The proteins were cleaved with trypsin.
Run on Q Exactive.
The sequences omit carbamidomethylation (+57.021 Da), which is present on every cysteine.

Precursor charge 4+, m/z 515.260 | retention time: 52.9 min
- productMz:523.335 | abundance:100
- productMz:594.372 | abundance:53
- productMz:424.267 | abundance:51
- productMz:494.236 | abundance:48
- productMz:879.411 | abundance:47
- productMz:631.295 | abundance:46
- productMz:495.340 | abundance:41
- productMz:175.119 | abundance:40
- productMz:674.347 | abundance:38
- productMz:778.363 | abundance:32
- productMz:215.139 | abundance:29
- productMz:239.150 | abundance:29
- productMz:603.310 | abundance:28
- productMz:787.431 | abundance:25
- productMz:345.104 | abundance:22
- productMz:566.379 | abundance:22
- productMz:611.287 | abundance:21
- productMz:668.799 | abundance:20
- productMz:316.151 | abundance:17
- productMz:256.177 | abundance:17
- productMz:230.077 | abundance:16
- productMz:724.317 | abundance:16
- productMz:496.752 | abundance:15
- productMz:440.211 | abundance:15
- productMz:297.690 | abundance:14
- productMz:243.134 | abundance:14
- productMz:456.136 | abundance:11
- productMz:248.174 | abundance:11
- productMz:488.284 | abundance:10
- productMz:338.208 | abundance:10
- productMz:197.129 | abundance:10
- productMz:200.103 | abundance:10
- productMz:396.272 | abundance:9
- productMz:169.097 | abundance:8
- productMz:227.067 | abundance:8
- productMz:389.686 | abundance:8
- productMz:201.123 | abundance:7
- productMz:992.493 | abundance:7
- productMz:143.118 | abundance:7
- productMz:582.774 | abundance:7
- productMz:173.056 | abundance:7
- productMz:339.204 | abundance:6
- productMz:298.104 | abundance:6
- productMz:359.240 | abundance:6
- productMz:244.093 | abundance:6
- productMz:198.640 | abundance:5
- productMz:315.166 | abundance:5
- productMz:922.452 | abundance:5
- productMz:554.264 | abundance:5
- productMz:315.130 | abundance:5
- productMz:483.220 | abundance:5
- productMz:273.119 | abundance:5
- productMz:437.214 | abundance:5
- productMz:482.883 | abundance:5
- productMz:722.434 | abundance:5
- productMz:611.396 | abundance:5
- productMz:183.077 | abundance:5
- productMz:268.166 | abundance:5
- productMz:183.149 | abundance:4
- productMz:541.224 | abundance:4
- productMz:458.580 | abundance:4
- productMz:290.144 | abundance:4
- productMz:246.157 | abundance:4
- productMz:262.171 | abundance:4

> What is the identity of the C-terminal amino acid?
Arginine, i.e. R.

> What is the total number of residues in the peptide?
It has 19 residues.

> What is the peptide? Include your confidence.
#1 VRPAVAQDGGDITFHGFDR [99%]

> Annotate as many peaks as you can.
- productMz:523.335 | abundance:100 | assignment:b5
- productMz:594.372 | abundance:53 | assignment:b6
- productMz:424.267 | abundance:51 | assignment:b4
- productMz:494.236 | abundance:48 | assignment:y4
- productMz:879.411 | abundance:47 | assignment:y7
- productMz:631.295 | abundance:46 | assignment:y5
- productMz:495.340 | abundance:41 | assignment:a5
- productMz:175.119 | abundance:40 | assignment:y1
- productMz:674.347 | abundance:38 | assignment:unassigned
- productMz:778.363 | abundance:32 | assignment:y6
- productMz:215.139 | abundance:29 | assignment:IT internal
- productMz:239.150 | abundance:29 | assignment:b2-NH3
- productMz:603.310 | abundance:28 | assignment:unassigned
- productMz:787.431 | abundance:25 | assignment:unassigned
- productMz:345.104 | abundance:22 | assignment:DGGD internal
- productMz:566.379 | abundance:22 | assignment:a6
- productMz:611.287 | abundance:21 | assignment:y11 2+
- productMz:668.799 | abundance:20 | assignment:y12 2+
- productMz:316.151 | abundance:17 | assignment:y5 2+
- productMz:256.177 | abundance:17 | assignment:b2
- productMz:230.077 | abundance:16 | assignment:DGG internal
- productMz:724.317 | abundance:16 | assignment:y13-NH3 2+
- productMz:496.752 | abundance:15 | assignment:y8 2+
- productMz:440.211 | abundance:15 | assignment:y7 2+
- productMz:297.690 | abundance:14 | assignment:b6 2+
- productMz:243.134 | abundance:14 | assignment:unassigned
- productMz:456.136 | abundance:11 | assignment:unassigned
- productMz:248.174 | abundance:11 | assignment:unassigned
- productMz:488.284 | abundance:10 | assignment:unassigned
- productMz:338.208 | abundance:10 | assignment:unassigned
- productMz:197.129 | abundance:10 | assignment:IT-H2O internal
- productMz:200.103 | abundance:10 | assignment:AQ internal
- productMz:396.272 | abundance:9 | assignment:a4
- productMz:169.097 | abundance:8 | assignment:PA internal
- productMz:227.067 | abundance:8 | assignment:unassigned
- productMz:389.686 | abundance:8 | assignment:y6 2+
- productMz:201.123 | abundance:7 | assignment:unassigned
- productMz:992.493 | abundance:7 | assignment:y8
- productMz:143.118 | abundance:7 | assignment:unassigned
- productMz:582.774 | abundance:7 | assignment:y10 2+
- productMz:173.056 | abundance:7 | assignment:DG internal
- productMz:339.204 | abundance:6 | assignment:PAVA internal
- productMz:298.104 | abundance:6 | assignment:unassigned
- productMz:359.240 | abundance:6 | assignment:unassigned
- productMz:244.093 | abundance:6 | assignment:QD internal
- productMz:198.640 | abundance:5 | assignment:unassigned
- productMz:315.166 | abundance:5 | assignment:unassigned
- productMz:922.452 | abundance:5 | assignment:unassigned
- productMz:554.264 | abundance:5 | assignment:y9 2+
- productMz:315.130 | abundance:5 | assignment:AQD internal
- productMz:483.220 | abundance:5 | assignment:unassigned
- productMz:273.119 | abundance:5 | assignment:y2-NH3
- productMz:437.214 | abundance:5 | assignment:y3
- productMz:482.883 | abundance:5 | assignment:unassigned
- productMz:722.434 | abundance:5 | assignment:b7
- productMz:611.396 | abundance:5 | assignment:unassigned
- productMz:183.077 | abundance:5 | assignment:unassigned
- productMz:268.166 | abundance:5 | assignment:PAV internal
- productMz:183.149 | abundance:4 | assignment:unassigned
- productMz:541.224 | abundance:4 | assignment:unassigned
- productMz:458.580 | abundance:4 | assignment:unassigned
- productMz:290.144 | abundance:4 | assignment:y2
- productMz:246.157 | abundance:4 | assignment:unassigned
- productMz:262.171 | abundance:4 | assignment:b5 2+
Likely interfering peptide: ELLADEIAR/2 at m/z 515.28, with 243.134 b2, 246.157 y2, 359.240 y3, 488.284 y4, 603.310 y5, 674.347 y6, 787.431 y7